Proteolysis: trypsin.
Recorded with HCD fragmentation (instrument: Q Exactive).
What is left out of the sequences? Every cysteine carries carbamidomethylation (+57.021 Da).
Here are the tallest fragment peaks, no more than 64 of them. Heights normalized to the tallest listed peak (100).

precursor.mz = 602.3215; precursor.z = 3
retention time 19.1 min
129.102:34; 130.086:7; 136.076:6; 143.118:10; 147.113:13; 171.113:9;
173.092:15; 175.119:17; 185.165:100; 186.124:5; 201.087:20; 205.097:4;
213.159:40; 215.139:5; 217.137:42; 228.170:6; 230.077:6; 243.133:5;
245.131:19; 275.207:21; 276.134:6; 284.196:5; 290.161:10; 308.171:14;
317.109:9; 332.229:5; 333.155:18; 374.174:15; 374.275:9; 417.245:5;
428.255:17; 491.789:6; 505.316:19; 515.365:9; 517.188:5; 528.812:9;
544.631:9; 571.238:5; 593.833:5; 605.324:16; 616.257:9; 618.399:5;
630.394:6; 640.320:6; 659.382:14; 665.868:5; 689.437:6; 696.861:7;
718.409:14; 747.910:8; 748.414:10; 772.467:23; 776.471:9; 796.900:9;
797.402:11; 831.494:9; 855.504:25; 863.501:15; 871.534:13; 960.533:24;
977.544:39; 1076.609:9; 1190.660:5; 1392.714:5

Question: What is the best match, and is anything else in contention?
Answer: IVAESDNVNSSAIMVKK (high, 99%)

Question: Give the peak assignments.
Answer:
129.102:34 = y1-H2O; 130.086:7 = y1-NH3; 136.076:6 = none; 143.118:10 = none; 147.113:13 = y1; 171.113:9 = none;
173.092:15 = int(AE-CO); 175.119:17 = none; 185.165:100 = a2; 186.124:5 = none; 201.087:20 = int(AE); 205.097:4 = none;
213.159:40 = b2; 215.139:5 = none; 217.137:42 = int(IM-CO); 228.170:6 = int(VK); 230.077:6 = int(DN); 243.133:5 = none;
245.131:19 = int(IM); 275.207:21 = y2; 276.134:6 = none; 284.196:5 = b3; 290.161:10 = none; 308.171:14 = none;
317.109:9 = int(SDN); 332.229:5 = none; 333.155:18 = none; 374.174:15 = none; 374.275:9 = y3; 417.245:5 = none;
428.255:17 = none; 491.789:6 = none; 505.316:19 = y4; 515.365:9 = none; 517.188:5 = none; 528.812:9 = none;
544.631:9 = none; 571.238:5 = none; 593.833:5 = none; 605.324:16 = none; 616.257:9 = none; 618.399:5 = y5;
630.394:6 = none; 640.320:6 = none; 659.382:14 = none; 665.868:5 = none; 689.437:6 = y6; 696.861:7 = y13^2+;
718.409:14 = none; 747.910:8 = none; 748.414:10 = none; 772.467:23 = none; 776.471:9 = y7; 796.900:9 = y15^2+;
797.402:11 = y15^2+ isotope; 831.494:9 = none; 855.504:25 = none; 863.501:15 = y8; 871.534:13 = none; 960.533:24 = none;
977.544:39 = y9; 1076.609:9 = y10; 1190.660:5 = y11; 1392.714:5 = y13
Likely also present: GLHFQINHPQDKLVR (3+, m/z 601.33): b2 171.113, y1 175.119, b3 308.171, y4 515.365, y5 630.394, y7 855.504